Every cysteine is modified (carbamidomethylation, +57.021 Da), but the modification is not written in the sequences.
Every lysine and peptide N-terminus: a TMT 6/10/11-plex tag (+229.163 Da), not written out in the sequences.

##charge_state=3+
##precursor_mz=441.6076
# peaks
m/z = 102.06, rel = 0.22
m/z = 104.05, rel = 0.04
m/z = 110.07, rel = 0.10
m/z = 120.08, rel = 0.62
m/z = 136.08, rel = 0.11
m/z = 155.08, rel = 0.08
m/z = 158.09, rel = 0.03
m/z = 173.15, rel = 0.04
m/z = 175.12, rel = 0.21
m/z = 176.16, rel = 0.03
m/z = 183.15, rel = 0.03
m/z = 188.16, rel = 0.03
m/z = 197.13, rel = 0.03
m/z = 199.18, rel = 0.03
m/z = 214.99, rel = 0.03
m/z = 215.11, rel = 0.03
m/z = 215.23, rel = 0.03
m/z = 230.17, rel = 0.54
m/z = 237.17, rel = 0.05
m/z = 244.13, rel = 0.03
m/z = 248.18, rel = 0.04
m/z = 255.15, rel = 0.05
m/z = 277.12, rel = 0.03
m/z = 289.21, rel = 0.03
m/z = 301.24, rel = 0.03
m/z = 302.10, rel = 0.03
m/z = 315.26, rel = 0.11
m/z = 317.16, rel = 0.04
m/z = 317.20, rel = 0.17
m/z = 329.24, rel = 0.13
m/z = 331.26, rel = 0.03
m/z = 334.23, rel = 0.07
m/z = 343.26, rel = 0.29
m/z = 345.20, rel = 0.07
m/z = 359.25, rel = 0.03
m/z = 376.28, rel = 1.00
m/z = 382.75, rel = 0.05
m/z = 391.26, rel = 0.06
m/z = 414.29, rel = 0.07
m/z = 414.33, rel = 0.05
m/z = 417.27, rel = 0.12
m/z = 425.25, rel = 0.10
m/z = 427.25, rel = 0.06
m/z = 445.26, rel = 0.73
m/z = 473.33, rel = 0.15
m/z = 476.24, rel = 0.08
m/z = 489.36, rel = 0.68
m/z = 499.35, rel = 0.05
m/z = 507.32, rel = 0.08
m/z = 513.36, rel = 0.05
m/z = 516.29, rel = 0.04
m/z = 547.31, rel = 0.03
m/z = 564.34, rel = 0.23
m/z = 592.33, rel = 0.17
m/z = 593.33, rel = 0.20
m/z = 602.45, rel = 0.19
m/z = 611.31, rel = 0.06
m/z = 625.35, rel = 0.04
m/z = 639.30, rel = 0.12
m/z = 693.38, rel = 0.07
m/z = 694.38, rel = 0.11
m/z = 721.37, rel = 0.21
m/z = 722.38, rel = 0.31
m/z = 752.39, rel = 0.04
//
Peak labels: 102.06 Imm-E, 120.08 Imm-F, 230.17 whole tag, 277.12 internal FE, 289.21 a1+, 317.20 b1+, 359.25 y1-NH3+, 376.28 y1+, 417.27 a2+, 427.25 b2-H2O+, 445.26 b2+, 489.36 y2+, 564.34 a3+, 592.33 b3+, 602.45 y3+, 693.38 a4+, 721.37 b4+
Leading candidate: SQFEILK [low, 50%]; SQFELLK [low, 50%]
These differ only by I and L, which have the same mass.

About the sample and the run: The analysed material came from Homo sapiens. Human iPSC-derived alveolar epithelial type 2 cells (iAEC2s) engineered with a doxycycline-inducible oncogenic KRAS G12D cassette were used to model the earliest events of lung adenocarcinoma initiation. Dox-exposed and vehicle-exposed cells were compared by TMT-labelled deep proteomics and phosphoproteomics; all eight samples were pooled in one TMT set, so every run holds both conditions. Recorded for this sample: strain: iPSC line with NKX2-1 GFP and SFTPC tdTomato reporters; material: iPSC-derived alveolar epithelial type 2 cells; genotype: doxycycline-inducible KRAS G12D in AAVS1; extract: whole proteome; tmt mix: doxycycline vs vehicle. Enzyme: trypsin. What were the spectra measured on? Q Exactive HF-X. Charge deconvolution was applied to those fragments whose charge was readable.